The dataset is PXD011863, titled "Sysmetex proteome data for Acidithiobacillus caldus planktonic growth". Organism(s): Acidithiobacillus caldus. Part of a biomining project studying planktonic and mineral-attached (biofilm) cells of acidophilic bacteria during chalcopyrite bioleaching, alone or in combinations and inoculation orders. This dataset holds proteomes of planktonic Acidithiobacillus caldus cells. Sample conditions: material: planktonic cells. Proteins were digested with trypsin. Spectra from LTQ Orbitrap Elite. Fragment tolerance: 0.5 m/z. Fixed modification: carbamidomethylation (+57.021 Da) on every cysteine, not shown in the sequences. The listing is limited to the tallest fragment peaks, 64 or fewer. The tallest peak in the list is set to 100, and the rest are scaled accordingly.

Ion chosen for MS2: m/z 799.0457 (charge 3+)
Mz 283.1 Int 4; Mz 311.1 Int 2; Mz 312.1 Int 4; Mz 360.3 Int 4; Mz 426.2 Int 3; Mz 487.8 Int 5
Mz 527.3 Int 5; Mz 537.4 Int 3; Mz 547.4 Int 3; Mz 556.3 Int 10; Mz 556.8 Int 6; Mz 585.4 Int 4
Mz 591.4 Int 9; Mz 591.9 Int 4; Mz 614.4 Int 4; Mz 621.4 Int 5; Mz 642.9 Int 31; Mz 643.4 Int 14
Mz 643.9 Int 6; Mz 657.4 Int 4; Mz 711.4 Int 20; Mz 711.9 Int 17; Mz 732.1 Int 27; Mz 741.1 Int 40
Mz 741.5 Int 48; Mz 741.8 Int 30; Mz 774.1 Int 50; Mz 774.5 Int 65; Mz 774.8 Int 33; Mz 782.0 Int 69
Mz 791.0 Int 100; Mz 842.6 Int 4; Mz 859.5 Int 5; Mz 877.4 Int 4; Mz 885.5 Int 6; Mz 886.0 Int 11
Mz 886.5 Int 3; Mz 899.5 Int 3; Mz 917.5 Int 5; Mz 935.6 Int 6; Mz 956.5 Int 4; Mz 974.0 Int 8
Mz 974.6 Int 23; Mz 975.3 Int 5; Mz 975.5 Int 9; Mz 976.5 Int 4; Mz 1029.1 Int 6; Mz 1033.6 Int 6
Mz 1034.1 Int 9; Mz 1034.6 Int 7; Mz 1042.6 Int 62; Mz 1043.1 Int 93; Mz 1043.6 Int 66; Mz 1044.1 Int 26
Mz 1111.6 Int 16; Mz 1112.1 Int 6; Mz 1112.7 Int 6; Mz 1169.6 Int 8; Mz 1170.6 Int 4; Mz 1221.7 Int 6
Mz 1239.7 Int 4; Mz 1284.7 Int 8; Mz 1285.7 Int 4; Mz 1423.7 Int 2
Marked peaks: y3 (312.1), y7 (877.4), y8 (974.6), y8^2 (487.8), y9 (1111.6), y15^2 (885.5), b2 (311.1), b3 (426.2), b4 (527.3), b10 (1169.6), b11 (1284.7), b11^2 (642.9), b12^2 (711.4), b15^2 (917.5), b16^2 (974.0), b17^2 (1042.6), b18^3 (741.5), b19^3 (774.5), y7-H2O (859.5), y8-H2O (956.5), a2 (283.1), b10 iso1 (1170.6), b11 iso1 (1285.7)
Best hit: YFDTVSGKRDDHPEWLHHVG [99%]
Modifications: none | Calculated mass: 2394.1141 Da | Explained intensity: 32% | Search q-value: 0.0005 | Species: Acidithiobacillus caldus | Residues whose order the peaks leave open: Y1-F2, S6-D10, E14-W15